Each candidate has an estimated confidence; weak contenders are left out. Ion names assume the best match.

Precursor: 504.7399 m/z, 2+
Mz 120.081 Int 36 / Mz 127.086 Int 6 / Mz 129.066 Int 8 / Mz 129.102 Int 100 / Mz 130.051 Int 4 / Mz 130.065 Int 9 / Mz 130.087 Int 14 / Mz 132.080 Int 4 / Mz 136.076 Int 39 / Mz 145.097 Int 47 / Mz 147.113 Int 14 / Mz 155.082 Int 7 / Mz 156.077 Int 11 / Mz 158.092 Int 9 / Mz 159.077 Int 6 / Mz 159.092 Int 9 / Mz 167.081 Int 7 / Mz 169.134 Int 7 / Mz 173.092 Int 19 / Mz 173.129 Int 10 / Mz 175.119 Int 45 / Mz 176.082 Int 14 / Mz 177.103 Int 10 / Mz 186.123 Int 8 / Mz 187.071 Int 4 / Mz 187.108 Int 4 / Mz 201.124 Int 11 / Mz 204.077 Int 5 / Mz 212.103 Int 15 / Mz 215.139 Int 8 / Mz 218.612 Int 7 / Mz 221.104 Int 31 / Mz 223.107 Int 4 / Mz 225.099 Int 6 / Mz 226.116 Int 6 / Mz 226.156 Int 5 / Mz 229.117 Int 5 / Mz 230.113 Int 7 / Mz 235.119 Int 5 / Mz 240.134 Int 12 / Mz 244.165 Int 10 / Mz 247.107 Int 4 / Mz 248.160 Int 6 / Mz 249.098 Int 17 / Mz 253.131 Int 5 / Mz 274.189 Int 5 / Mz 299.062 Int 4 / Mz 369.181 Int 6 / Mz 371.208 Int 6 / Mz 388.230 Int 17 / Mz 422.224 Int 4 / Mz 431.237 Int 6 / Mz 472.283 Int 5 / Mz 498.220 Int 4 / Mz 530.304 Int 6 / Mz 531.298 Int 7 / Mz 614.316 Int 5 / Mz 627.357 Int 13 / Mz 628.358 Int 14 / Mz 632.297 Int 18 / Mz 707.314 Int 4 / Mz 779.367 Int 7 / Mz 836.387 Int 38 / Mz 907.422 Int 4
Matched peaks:
- 120.081: Imm-F
- 145.097: a_2
- 155.082: b_2-H2O
- 158.092: y_1-NH3
- 173.092: b_2
- 175.119: y_1
- 212.103: b_3-H2O
- 230.113: b_3
- 274.189: y_2
- 371.208: y_3-NH3
- 388.230: y_3
- 632.297: y_5
- 779.367: y_6
- 836.387: y_7
- 907.422: y_8
ID: TAGFEDNVR 99%
Calculated mass: 1007.4672 Da
Precursor mass error: -2.0 ppm
Backbone bonds with an ion: 7 of 8
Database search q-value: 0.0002
Observed mass: 1007.465 Da

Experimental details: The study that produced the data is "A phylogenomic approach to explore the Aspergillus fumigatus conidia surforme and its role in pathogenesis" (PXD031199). The sample: material: conidial surface peptides (trypsin shaving); medium: potato dextrose agar. For digestion, trypsin was used. Recorded on Q Exactive HF.